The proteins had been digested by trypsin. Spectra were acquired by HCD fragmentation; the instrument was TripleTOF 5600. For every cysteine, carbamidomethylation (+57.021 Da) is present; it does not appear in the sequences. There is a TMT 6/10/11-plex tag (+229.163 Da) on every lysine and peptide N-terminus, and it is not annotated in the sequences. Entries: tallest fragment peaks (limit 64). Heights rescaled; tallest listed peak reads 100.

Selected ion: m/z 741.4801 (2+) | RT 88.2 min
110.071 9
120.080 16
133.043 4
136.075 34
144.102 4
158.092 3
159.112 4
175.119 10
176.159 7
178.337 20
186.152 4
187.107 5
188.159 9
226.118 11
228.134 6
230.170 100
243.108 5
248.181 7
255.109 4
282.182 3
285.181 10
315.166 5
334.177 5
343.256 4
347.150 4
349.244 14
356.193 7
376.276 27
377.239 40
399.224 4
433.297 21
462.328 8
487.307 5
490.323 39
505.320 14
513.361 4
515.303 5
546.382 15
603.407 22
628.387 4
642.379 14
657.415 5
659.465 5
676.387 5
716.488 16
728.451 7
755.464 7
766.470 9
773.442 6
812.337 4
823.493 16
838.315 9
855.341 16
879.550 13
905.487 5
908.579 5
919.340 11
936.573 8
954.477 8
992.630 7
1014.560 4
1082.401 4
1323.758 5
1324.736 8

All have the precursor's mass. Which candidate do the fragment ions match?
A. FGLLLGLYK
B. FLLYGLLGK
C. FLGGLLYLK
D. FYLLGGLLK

Chosen: B (FLLYGLLGK). In terms of matched b and y ions, the counts are 2 for A, 13 for B, 4 for C and 6 for D.

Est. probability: 99%
Assigned peaks: y1 = 376.276; y2 = 433.297; y3 = 546.382; y4 = 659.465; y5 = 716.488; y6 = 879.550; y7 = 992.630; b1 = 377.239; b2 = 490.323; b3 = 603.407; b4 = 766.470; b5 = 823.493; b6 = 936.573; a1 = 349.244; a2 = 462.328; a6 = 908.579; internal LYG = 334.177; imm. F = 120.080; imm. Y = 136.075; intact tag = 230.170